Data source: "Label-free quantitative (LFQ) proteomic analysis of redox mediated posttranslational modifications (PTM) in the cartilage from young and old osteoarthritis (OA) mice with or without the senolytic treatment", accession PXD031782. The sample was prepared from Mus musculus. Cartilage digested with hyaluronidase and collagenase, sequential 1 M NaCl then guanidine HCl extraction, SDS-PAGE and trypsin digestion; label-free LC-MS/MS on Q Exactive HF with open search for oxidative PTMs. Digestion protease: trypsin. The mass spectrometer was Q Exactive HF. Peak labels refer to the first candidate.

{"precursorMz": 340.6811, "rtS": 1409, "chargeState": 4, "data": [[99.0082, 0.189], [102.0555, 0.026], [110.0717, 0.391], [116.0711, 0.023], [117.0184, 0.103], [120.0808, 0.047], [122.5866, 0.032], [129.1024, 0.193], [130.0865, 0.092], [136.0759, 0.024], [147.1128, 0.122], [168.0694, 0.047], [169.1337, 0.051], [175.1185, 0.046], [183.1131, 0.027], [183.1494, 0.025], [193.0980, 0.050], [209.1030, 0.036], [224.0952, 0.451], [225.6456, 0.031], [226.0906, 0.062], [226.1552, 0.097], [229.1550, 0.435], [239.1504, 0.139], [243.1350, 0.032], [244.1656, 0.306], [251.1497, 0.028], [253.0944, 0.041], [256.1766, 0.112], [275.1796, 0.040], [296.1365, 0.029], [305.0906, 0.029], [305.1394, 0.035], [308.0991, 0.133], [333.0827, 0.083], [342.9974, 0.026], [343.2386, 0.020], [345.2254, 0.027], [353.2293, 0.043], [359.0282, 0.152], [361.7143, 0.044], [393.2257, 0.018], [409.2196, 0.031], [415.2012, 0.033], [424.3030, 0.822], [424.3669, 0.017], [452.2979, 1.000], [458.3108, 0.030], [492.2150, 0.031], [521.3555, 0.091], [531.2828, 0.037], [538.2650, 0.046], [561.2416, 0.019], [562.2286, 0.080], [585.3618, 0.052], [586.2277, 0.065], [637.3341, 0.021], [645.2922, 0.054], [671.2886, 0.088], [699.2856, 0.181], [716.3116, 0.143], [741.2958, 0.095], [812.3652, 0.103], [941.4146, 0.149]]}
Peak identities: {"imm. H": 110.0717, "y2": 244.1656, "y1-H2O": 129.1024, "y1": 147.1128, "y2-H2O": 226.1552, "y1-NH3": 130.0865, "y5": 585.3618, "y6++": 361.7143, "y2++": 122.5866, "imm. E": 102.0555, "y3": 343.2386}
Peptide: NDHISAHLEVPK - probable, 90%
Theoretical neutral mass: 1358.6943 Da
Mass error: +0.8 ppm
Bonds covered: 5 of 11
Organism: Mus musculus
Neutral mass: 1358.695 Da